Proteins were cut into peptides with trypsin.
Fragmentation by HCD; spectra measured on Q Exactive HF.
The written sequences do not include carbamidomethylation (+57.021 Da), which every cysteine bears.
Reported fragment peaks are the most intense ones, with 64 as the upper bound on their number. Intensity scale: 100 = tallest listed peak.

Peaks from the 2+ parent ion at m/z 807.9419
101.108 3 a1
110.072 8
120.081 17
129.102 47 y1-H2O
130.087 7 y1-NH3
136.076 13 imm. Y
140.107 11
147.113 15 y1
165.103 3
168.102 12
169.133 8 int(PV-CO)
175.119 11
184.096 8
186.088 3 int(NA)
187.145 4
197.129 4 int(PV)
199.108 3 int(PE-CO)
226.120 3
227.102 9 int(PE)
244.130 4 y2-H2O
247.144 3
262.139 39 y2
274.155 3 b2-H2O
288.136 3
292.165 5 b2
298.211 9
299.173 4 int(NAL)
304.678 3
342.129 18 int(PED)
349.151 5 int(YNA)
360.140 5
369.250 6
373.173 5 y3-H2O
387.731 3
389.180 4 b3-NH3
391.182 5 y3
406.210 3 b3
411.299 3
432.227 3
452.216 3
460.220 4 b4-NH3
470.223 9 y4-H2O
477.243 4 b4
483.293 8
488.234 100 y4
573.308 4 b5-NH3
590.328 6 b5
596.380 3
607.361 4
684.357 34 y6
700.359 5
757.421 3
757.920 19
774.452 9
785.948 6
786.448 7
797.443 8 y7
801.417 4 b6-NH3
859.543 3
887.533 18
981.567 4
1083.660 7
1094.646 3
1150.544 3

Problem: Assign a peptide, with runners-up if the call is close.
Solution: KYNALK(succ)IPVPEDK
Chance of being right: 99%

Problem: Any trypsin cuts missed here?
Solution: 1; cleavage was missed after K1.